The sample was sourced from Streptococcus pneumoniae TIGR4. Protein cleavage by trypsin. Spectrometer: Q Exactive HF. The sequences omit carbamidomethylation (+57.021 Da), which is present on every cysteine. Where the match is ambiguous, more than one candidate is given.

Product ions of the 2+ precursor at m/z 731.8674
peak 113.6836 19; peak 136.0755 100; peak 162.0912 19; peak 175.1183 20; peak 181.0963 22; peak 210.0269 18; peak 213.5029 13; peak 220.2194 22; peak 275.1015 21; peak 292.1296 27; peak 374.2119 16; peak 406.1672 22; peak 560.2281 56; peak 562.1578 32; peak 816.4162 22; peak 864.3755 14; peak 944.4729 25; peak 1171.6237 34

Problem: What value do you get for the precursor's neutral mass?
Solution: Subtract 1.00728 from the m/z and multiply the result by 2: 1461.720 Da.

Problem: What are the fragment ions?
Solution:
136.08	imm. Y
292.13	b2
944.47	y8
406.17	b3
816.42	y7
275.10	b2-NH3
175.12	y1
374.21	y3

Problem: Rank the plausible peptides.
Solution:
#1 YQNLQEELAQAR	0.99